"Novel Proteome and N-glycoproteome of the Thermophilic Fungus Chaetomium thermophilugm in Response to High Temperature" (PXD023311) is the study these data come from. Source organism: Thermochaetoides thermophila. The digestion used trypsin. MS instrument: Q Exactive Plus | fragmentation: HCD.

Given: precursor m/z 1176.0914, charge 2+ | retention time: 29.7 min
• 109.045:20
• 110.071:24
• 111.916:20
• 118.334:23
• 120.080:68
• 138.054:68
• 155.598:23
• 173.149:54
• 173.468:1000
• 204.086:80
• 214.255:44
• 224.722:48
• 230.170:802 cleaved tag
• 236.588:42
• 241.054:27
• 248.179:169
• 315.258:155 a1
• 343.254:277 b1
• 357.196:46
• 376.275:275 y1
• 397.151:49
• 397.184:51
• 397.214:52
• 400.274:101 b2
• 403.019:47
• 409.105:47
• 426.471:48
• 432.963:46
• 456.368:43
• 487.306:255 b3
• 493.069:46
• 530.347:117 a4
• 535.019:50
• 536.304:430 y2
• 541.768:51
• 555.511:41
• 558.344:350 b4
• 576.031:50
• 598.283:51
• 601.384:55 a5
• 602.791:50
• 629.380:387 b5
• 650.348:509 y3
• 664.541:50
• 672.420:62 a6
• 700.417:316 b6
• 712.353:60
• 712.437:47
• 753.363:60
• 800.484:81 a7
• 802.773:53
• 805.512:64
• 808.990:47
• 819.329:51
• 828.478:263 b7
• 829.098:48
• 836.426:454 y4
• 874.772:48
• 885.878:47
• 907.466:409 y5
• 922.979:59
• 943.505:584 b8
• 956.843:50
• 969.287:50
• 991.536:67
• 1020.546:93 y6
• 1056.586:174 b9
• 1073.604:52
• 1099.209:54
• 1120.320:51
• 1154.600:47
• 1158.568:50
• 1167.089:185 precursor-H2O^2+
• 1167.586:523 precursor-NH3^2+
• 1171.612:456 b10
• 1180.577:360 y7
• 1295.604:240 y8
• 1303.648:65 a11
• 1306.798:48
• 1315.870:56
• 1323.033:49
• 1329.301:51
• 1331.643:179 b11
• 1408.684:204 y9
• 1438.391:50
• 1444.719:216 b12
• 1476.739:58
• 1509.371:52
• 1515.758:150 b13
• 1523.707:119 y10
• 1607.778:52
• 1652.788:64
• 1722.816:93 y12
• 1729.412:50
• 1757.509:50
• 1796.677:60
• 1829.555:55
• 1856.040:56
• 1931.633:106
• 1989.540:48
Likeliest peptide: [TMT6plex]-LGSAAAQDIDC[Carbamidomethyl]LAWNC[Carbamidomethyl]K[TMT6plex]
Confidence in the match: very strong, 99%
PTMs: a TMT 6/10/11-plex tag on the N-terminus, carbamidomethylation on C11, carbamidomethylation on C16 and a TMT 6/10/11-plex tag on K17; Elemental formula: C95[13C]8H165N25[15N]2O31S2; Monoisotopic mass: 2350.1815 Da; Error: -5.6 ppm; Explained intensity: 67%; Bonds covered: 16 of 16; Protein match: Protein transport protein SEC31 (CTHT_0002660, G0RZE3); Species: Chaetomium thermophilum; Residues the ladder does not order: none